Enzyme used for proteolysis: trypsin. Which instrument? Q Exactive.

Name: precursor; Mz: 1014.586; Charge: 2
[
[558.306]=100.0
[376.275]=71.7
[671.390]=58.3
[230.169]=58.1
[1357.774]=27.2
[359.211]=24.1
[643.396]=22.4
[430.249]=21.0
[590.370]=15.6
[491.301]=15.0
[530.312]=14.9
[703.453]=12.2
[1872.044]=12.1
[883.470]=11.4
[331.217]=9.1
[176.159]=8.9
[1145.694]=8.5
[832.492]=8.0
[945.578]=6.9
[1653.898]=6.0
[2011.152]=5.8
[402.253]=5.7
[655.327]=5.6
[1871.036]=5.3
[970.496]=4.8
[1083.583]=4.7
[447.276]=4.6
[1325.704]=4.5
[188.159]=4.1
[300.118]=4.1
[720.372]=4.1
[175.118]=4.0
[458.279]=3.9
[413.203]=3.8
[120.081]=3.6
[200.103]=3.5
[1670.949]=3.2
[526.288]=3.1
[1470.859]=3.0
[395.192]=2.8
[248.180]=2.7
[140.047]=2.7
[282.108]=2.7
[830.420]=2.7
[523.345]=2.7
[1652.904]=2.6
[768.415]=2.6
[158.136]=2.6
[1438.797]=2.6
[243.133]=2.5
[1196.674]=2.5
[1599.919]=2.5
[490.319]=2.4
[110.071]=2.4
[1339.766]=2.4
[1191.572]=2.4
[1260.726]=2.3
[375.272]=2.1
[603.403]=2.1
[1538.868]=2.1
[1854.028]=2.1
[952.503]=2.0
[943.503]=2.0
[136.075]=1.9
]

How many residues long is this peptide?
The peptide is 14 residues long.

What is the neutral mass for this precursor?
Evaluating 2 × (m/z − 1.00728) gives 2027.157 Da.

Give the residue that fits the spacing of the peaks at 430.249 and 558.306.
Measured gap 128.057 versus residue mass 128.059: a match to glutamine (Q).

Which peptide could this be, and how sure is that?
[TMT6plex]-EAQIPDSILEIVDK[TMT6plex], 0.99

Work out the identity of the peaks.
- AQ internal, 200.10
- intact tag, 230.17
- LE internal, 243.13
- PDS-H2O internal, 282.11
- PDS internal, 300.12
- a1, 331.22
- b1, 359.21
- y1, 376.28
- a2, 402.25
- IPDS internal, 413.20
- b2, 430.25
- y2, 491.30
- PDSIL internal, 526.29
- a3, 530.31
- b3, 558.31
- y3, 590.37
- a4, 643.40
- PDSILE internal, 655.33
- b4, 671.39
- y4, 703.45
- y5, 832.49
- b6, 883.47
- y6, 945.58
- b7, 970.50
- b8, 1083.58
- y8, 1145.69
- b9, 1196.67
- y9, 1260.73
- b10, 1325.70
- y10-H2O, 1339.77
- y10, 1357.77
- b11, 1438.80
- y11, 1470.86
- b13, 1652.90